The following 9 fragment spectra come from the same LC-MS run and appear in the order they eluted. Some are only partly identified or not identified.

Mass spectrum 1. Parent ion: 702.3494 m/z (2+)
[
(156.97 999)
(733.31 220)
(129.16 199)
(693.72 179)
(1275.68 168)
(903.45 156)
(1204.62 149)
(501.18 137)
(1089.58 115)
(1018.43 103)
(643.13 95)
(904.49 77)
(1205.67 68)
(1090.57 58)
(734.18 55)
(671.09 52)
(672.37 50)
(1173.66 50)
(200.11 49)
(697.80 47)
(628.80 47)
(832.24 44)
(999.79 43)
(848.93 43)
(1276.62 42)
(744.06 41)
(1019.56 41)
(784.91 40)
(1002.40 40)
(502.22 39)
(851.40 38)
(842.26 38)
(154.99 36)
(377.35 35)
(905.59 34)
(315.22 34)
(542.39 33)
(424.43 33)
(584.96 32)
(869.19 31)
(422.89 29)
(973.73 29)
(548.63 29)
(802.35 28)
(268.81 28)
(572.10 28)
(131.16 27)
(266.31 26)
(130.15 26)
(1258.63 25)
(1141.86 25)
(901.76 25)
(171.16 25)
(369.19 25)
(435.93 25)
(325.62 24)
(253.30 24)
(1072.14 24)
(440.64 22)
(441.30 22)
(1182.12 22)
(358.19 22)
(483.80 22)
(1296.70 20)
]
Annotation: {"y6": 733.31, "y8 +GI": 903.45, "y9 +D": 1018.43, "y10 +A": 1089.58, "y11 +D": 1204.62, "y12 +A": 1275.68, "b2 +KA": 200.11, "b3 +D": 315.22, "b5 +AD": 501.18, "y12-NH3": 1258.63, "b4-NH3": 369.19, "a4": 358.19, "b5 isotope": 502.22, "y6 isotope": 734.18, "y8 isotope": 904.49, "y9 isotope": 1019.56, "y10 isotope": 1090.57, "y11 isotope": 1205.67, "y12 isotope": 1276.62}
Proposed sequence: KADADGIPRGFQE
Assignment confidence: 0.99
Formula: C60H94N18O21 | Monoisotopic mass: 1402.6841 Da | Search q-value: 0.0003 | Residues the ladder does not order: G6-I7, P8-E13

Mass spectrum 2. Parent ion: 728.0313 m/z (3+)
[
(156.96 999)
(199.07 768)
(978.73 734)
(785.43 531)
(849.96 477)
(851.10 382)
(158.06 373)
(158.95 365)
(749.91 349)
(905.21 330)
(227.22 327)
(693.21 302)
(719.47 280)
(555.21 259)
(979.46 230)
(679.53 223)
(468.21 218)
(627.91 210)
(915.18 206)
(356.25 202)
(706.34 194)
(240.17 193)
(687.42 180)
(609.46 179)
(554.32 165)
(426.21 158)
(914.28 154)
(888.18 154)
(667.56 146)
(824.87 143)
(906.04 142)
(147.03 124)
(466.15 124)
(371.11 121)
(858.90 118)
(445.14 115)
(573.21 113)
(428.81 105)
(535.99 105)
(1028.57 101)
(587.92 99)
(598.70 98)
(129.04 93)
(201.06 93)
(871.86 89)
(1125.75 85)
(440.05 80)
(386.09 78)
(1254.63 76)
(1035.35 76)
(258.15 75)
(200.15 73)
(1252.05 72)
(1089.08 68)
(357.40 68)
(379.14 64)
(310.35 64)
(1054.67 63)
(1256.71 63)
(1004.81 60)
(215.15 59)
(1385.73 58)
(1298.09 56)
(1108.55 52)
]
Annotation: {"y1 +K": 147.03, "y3 +SH": 371.11, "y4 +P": 468.21, "y5 +S": 555.21, "y10": 1125.75, "y11 +E": 1254.63, "y11^2": 627.91, "y12 +M": 1385.73, "y12^2": 693.21, "y13^2 +L": 749.91, "y14^2 +A": 785.43, "y15^2 +E": 849.96, "y16^2 +Q": 914.28, "y17^2 +E": 978.73, "y18^2 +L": 1035.35, "b2 +LL": 227.22, "b3 +E": 356.25, "b18^3": 679.53, "y1-H2O": 129.04, "y9-H2O": 979.46, "y10-NH3": 1108.55, "y10-H2O^2": 554.32, "b4-H2O": 466.15, "a2": 199.07, "b3 isotope": 357.40}
Proposed sequence: LLEQEALMEQQDAKSPSHK
Assignment confidence: 0.99
Formula: C92H152N26O33S | Monoisotopic mass: 2181.0736 Da | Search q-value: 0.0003 | Residues the ladder does not order: Q10-K14, S17-H18

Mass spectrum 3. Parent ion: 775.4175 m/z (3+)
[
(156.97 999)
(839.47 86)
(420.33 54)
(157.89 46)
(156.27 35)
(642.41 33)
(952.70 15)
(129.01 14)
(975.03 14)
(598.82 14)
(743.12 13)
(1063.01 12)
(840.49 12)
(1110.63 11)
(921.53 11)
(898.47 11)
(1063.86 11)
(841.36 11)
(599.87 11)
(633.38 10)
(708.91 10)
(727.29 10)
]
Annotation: {"y8": 839.47, "y8^2": 420.33, "b14-H2O^2": 642.41, "y8 isotope": 840.49}
Proposed sequence: KAPGTQMLTAGSASALPGVGPREK
Assignment confidence: 0.60

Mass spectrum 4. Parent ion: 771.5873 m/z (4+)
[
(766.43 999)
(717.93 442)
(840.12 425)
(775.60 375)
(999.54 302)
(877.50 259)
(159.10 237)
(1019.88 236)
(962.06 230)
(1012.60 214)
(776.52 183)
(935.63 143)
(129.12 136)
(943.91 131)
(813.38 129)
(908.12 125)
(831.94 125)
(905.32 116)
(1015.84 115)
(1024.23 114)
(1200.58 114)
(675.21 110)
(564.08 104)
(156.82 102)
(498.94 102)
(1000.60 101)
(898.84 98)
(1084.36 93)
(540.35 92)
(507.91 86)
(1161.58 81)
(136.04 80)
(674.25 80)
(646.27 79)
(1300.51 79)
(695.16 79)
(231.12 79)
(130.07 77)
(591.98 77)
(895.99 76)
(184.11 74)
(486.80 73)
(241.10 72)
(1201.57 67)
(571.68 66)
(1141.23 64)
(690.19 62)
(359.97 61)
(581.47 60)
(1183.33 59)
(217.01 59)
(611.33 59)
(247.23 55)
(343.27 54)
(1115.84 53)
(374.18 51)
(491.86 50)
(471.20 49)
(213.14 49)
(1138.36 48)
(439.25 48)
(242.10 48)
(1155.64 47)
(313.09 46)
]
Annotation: {"y8": 877.50, "y8^2": 439.25, "y9^2 +H": 507.91, "y13^2": 717.93, "y14^2 +D": 775.60, "y15^2 +E": 840.12, "y17^2 +DE": 962.06, "y18^2 +D": 1019.88, "y19^2 +E": 1084.36, "y27^3": 999.54, "b4": 343.27, "b11": 1161.58, "y1-H2O": 129.12, "y20^3 or y14-H2O^2": 766.43, "imm. Y": 136.04}
Proposed sequence: SGPTSDNEEEDDEEDGSYLHPSLFASKK
Assignment confidence: 0.99
Formula: C129H191N33O55 | Monoisotopic mass: 3082.3163 Da | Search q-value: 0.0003 | Residues the ladder does not order: G2-T4, S5-E9, D12-E13, G16-L19, P21-K28

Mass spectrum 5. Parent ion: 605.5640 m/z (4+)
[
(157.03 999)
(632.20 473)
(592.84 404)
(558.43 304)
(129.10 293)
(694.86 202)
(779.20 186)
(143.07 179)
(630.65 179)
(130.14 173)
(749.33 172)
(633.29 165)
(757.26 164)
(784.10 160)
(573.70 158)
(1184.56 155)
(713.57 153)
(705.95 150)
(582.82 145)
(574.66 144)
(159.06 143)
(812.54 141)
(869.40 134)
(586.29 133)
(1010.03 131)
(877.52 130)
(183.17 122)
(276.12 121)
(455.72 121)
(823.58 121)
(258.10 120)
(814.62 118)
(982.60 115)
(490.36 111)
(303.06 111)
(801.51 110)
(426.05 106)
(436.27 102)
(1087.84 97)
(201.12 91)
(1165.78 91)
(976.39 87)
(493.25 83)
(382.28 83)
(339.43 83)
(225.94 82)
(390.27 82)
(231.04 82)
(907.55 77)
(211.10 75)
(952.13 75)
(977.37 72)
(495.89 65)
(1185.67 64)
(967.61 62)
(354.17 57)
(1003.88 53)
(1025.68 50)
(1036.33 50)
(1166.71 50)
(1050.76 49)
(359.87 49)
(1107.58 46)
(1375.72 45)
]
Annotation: {"y3 +WER": 490.36, "y4^2 +D": 303.06, "y6 +SG": 749.33, "y7 +Q": 877.52, "y8^2 +L": 495.89, "y10 +PP": 1184.56, "y10^2": 592.84, "y13^2 +ISK": 757.26, "b6": 632.20, "b7 +F": 779.20, "b7^2": 390.27, "b8 +Q": 907.55, "b10 +IS": 1107.58, "y1-H2O": 157.03, "imm. W": 159.06, "b6 isotope": 633.29, "y10 isotope": 1185.67}
Proposed sequence: STRSSIFQISKPPLQSGDWER
Assignment confidence: 0.98
Formula: C106H167N31O34 | Monoisotopic mass: 2418.2292 Da | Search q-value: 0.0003 | Residues the ladder does not order: S1-I6, I9-S10, S16-G17, W19-R21

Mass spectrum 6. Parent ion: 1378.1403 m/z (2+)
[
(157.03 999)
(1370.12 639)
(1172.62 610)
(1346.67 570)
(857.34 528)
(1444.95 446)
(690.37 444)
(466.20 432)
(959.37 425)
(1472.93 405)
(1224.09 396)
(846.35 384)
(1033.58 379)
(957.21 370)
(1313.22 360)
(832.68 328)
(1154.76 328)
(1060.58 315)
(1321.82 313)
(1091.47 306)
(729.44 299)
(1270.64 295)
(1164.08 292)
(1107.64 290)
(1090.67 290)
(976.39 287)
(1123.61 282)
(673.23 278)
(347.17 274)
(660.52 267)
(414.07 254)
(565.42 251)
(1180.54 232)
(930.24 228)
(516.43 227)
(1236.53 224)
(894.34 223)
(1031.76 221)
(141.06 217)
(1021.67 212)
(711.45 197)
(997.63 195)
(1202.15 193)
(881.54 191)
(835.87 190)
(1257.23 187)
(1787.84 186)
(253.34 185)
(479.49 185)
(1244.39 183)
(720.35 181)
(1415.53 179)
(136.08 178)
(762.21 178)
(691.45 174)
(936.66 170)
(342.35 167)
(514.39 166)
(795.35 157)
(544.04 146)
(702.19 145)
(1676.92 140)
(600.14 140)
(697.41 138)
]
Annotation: {"y3 +YRK": 466.20, "y4 +V": 565.42, "y9": 1107.64, "y10 +E": 1236.53, "y19^2": 1033.58, "y24^2": 1321.82, "b6": 690.37, "b9 +GQT": 976.39, "y5-H2O": 660.52, "y9-NH3": 1090.67, "y16-H2O^2": 881.54, "b6-NH3": 673.23, "b7-H2O": 729.44, "b8-H2O": 857.34, "b9-NH3": 959.37, "parent-NH3^2": 1370.12, "imm. Y": 136.08, "b6 isotope": 691.45}
Proposed sequence: (ac)-AQGNNYGQTSNGVADESPNMLVYRK
Assignment confidence: 0.90
Formula: C115H179N35O42S | Monoisotopic mass: 2754.2668 Da | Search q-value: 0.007 | Residues the ladder does not order: Q2-Y6, G7-T9, S10-D15, S17-L21, Y23-K25

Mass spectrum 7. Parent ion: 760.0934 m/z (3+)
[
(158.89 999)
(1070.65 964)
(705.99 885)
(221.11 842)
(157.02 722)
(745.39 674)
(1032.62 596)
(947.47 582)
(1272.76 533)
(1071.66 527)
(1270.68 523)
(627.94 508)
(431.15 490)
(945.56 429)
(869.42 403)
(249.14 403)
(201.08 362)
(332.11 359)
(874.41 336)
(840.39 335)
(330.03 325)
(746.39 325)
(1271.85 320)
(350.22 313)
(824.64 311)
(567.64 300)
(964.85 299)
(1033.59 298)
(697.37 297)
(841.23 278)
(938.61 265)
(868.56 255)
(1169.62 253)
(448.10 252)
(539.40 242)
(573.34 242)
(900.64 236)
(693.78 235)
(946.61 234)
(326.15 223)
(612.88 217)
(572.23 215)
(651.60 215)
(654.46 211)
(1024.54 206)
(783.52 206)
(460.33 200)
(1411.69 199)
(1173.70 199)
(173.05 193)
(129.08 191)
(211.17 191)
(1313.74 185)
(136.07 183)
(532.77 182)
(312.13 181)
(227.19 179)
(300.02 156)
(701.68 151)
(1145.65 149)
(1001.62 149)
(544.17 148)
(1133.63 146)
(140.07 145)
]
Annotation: {"y4": 448.10, "y7 +PSI": 745.39, "y8 +E": 874.41, "y9 +A": 945.56, "y10 +S": 1032.62, "y11 +I": 1145.65, "y11^2": 573.34, "y13 +PA": 1313.74, "y14^2 +P": 705.99, "b3 +NSQ": 330.03, "b6 +PVK": 654.46, "b11": 1133.63, "b11^2": 567.64, "y1-H2O": 129.08, "b3-H2O": 312.13, "b9-H2O": 947.47, "y7 isotope": 746.39, "y9 isotope": 946.61, "y10 isotope": 1033.59}
Proposed sequence: NSQPVKTLPPAISAEPSITLSK
Assignment confidence: 0.90
Formula: C101H172N26O33 | Monoisotopic mass: 2277.2580 Da | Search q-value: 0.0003 | Residues the ladder does not order: N1-Q3, P4-K6, T7-L8, P10-A11, P16-I18, T19-K22

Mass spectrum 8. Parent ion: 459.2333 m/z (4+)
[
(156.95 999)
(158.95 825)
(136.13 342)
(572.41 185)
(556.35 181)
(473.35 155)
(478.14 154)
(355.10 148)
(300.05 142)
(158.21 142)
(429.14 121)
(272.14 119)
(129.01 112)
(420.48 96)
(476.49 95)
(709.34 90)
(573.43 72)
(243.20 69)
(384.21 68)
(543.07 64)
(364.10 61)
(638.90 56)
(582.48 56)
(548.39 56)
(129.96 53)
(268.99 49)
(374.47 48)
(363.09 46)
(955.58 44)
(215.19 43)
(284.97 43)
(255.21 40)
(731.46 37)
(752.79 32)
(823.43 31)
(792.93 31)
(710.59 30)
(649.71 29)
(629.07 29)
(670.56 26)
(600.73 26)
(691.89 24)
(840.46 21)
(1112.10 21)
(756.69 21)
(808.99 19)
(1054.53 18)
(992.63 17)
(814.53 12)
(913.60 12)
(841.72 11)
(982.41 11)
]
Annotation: {"y4": 473.35, "y5 +V": 572.41, "y6 +H": 709.34, "y6^2": 355.10, "y7 +M": 840.46, "y7^2": 420.48, "y8 +D": 955.58, "y8^2": 478.14, "y9 +V": 1054.53, "y10^2 +G": 556.35, "b2 +WL": 300.05, "b3 +E": 429.14, "y1-H2O": 156.95, "y7-NH3": 823.43, "a2": 272.14, "imm. Y": 136.13, "imm. W": 158.95, "y5 isotope": 573.43}
Proposed sequence: WLEMYGVDMHVVKAR
Assignment confidence: 0.99
Formula: C83H128N22O21S2 | Monoisotopic mass: 1832.9066 Da | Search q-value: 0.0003 | Residues the ladder does not order: W1-L2, M4-Y5, V12-R15

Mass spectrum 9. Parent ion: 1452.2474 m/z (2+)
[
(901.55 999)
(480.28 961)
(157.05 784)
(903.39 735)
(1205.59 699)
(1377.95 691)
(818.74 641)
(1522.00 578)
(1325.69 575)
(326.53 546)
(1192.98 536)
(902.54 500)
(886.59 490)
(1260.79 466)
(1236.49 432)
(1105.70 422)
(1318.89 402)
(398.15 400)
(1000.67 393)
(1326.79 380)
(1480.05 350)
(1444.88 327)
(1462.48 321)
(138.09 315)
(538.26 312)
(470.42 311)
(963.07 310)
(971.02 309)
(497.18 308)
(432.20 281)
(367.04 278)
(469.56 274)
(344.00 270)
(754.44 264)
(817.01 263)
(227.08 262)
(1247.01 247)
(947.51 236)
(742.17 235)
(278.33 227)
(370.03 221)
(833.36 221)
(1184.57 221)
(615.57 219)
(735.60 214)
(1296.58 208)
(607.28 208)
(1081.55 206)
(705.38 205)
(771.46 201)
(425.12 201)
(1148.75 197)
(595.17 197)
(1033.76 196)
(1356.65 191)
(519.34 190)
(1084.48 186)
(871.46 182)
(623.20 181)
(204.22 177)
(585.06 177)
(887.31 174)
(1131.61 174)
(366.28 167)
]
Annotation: {"y6": 705.38, "y8 +PV": 901.55, "y9 +V": 1000.67, "y12 +PEV": 1325.69, "y14 +PV": 1522.00, "y24^2": 1260.79, "b5": 497.18, "y15-H2O^2": 817.01, "b4-H2O": 366.28, "b5-NH3": 480.28, "a5": 469.56, "y8 isotope": 902.54, "y12 isotope": 1326.79}
Proposed sequence: QAALLGSEDPAAEEPVPEVVPVQVETTK
Assignment confidence: 0.90
Formula: C127H207N31O46 | Monoisotopic mass: 2902.4811 Da | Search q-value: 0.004 | Residues the ladder does not order: Q1-L4, G6-E14, P15-V16, P17-V19, P21-V22, Q23-K28

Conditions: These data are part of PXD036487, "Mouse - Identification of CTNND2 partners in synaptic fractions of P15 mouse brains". Sample organism: Mus musculus. Brain subcellular fractionation gave CHAPS-solubilised synaptic membranes; co-IP used anti-CTNND2 or IgG cross-linked to protein G magnetic beads; on-bead trypsin/LysC digestion; C18 StageTip desalting; LC-MS/MS on an Orbitrap Fusion. Sample details: strain: Swiss; material: brain synaptic membrane fraction; time: postnatal day 15. Cleavage enzyme: trypsin. Fragmentation by HCD; spectra measured on Orbitrap Fusion. The fragment scans are low resolution (about ±0.5 m/z).